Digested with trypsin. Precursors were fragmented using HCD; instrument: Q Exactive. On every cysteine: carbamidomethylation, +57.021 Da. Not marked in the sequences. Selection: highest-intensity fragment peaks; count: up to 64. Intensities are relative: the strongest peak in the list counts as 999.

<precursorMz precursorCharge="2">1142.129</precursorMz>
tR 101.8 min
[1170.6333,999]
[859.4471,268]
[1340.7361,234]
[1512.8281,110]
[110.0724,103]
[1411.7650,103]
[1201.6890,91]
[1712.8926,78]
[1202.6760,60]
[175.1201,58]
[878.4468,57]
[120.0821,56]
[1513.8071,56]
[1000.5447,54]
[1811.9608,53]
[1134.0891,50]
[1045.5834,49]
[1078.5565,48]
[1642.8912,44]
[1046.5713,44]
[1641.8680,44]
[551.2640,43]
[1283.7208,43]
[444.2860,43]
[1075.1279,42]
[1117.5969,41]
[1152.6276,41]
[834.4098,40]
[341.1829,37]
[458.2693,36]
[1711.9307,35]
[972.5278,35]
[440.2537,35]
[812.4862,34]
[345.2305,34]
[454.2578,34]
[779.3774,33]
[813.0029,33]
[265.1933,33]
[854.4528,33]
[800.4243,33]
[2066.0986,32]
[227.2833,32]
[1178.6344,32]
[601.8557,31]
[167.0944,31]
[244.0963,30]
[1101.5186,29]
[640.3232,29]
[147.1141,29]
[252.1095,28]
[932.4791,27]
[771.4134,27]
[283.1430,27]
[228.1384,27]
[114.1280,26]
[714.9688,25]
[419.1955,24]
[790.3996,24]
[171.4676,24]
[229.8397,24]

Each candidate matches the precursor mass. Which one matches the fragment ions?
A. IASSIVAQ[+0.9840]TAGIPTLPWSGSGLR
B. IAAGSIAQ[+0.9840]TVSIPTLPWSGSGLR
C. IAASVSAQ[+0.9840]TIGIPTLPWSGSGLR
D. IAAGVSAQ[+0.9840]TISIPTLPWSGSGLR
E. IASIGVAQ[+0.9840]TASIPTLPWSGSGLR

Result: A, IASSIVAQ[+0.9840]TAGIPTLPWSGSGLR.

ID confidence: 98%
Peak annotations: y1+ at 175.1201 | y3+ at 345.2305 | y8+ at 859.4471 | y9+ at 972.5278 | y11+ at 1170.6333 | y12+ at 1283.7208 | y13+ at 1340.7361 | y14+ at 1411.7650 | y15+ at 1512.8281 | y16+ at 1641.8680 | y17+ at 1712.8926 | y18+ at 1811.9608 | b8+ at 771.4134 | b11+ at 1000.5447 | y11-H2O+ at 1152.6276 | b4-H2O+ at 341.1829 | b9-H2O+ at 854.4528